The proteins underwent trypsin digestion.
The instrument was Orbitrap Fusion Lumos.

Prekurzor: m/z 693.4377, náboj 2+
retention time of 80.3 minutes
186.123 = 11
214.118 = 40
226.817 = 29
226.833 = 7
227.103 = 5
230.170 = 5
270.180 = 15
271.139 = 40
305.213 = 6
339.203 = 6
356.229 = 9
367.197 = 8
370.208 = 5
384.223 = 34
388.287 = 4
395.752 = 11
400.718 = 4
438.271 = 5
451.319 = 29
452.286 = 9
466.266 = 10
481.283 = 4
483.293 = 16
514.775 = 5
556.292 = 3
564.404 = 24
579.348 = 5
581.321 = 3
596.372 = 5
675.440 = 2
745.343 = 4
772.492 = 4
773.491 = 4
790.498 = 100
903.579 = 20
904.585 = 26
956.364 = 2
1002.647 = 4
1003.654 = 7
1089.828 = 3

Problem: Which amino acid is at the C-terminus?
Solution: K, lysine.

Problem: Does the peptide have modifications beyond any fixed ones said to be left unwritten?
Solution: Yes, report a TMTpro tag on K10.

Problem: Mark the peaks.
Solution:
| m/z | ion |
|---|---|
| 186.123 | a2 |
| 214.118 | b2 |
| 227.103 | internal-PE |
| 270.180 | internal-VGL |
| 271.139 | b3 |
| 305.213 | tag ion |
| 356.229 | a4 |
| 367.197 | b4-NH3 |
| 384.223 | b4 |
| 451.319 | y1 |
| 466.266 | b5-NH3 |
| 483.293 | b5 |
| 564.404 | y2 |
| 579.348 | b6-NH3 |
| 596.372 | b6 |
| 675.440 | y3-H2O |
| 772.492 | y4-H2O |
| 790.498 | y4 |
| 903.579 | y5 |
| 1002.647 | y6 |

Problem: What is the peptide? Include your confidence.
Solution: NVGLVLPELK[TMTpro]
Posterior probability: 99%
Other candidates: n/a

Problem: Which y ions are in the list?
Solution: y1, y2, y4, y5 and y6.

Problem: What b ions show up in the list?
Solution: b2, b3, b4, b5 and b6.

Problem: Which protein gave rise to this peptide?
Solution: Glyceraldehyde-3-phosphate dehydrogenase (gapdh, Q6MP20), residues 215 to 224.